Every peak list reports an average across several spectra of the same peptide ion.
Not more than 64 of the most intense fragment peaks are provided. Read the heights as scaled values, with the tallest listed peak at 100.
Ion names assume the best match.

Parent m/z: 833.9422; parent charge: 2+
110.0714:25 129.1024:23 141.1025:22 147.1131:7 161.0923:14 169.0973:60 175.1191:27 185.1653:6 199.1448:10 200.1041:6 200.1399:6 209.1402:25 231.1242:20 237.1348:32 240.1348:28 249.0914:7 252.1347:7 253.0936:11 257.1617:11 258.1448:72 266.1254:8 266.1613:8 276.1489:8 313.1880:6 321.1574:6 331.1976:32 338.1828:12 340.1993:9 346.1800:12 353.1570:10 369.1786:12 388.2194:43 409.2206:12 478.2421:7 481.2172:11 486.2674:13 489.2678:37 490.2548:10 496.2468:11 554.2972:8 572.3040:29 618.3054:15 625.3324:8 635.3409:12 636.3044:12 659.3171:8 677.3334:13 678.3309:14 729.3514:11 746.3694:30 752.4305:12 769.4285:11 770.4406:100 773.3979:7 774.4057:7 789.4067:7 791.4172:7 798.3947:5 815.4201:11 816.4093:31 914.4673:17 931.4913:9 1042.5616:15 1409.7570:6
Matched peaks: 161.0923 y2 +AA | 258.1448 y3 +P | 625.3324 y7 | 266.1613 b2 +KH | 490.2548 b4 +SH | 618.3054 b5 +Q | 746.3694 b6 +Q | 914.4673 b8 +PA | 1042.5616 b9 +K | 1409.7570 b13 | 789.4067 b15++ +PA | 240.1348 y3-H2O | 369.1786 y4-NH3 | 729.3514 b6-NH3 | 353.1570 internal-SHQ | 481.2172 internal-SHQQ | 110.0714 immonium H
Potential peptides:
#1 KHSHQQPAKPAAQPAA [high]
Mods: none | Elemental formula: C72H115N25O21 | Theoretical neutral mass: 1665.8699 Da | Matched intensity: 27% | Backbone bonds with an ion: 9 of 15 | Source protein: Acid shock protein (asr, P36560) | Location: 87-102 | Organism: Escherichia coli | Order not fixed by the main ion series: K1-H2, S3-H4, P7-A8, P10-Q13

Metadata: Species of origin: Escherichia coli. How were the ions fragmented? By HCD.